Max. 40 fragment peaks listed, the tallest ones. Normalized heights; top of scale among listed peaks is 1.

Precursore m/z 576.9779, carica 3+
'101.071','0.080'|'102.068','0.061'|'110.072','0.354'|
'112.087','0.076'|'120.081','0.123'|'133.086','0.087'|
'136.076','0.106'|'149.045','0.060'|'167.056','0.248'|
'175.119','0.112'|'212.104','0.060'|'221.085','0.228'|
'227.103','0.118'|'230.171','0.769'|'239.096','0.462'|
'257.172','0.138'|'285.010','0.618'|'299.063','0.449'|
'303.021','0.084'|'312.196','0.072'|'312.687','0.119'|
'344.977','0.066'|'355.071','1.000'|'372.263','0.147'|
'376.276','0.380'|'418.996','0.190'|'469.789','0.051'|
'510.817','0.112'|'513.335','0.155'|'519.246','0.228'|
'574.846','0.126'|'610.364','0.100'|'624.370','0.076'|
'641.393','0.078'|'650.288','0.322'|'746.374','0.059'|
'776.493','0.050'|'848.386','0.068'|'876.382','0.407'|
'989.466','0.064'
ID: (tmt)-C(cam)EMPELVQHK(tmt)
Estimated confidence: high, 99%
Explained intensity: 40% | Bond coverage: 7 of 9 | From protein: Cytoskeleton-associated protein 5 (CKAP5, Q14008) | Position in protein: 1500-1509 | Observed mass: 1727.912 Da
Fragment ions:
ion	m/z
Imm-Q	101.071
Imm-H	110.072
cleaved tag	230.171
y2^2	257.172
y3-NH3^2	312.687
y1	376.276
y2	513.335
b2	519.246
y3-NH3	624.370
y3	641.393
b3	650.288
a5	848.386
b5	876.382
b6	989.466

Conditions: The analysed material came from Homo sapiens. Sample conditions: strain: iPSC line with NKX2-1 GFP and SFTPC tdTomato reporters; material: iPSC-derived alveolar epithelial type 2 cells; genotype: doxycycline-inducible KRAS G12D in AAVS1; extract: whole proteome; tmt mix: doxycycline vs vehicle. The protease here was trypsin. MS used: Q Exactive HF-X. The software merged each recognised isotope cluster into one peak at charge 1.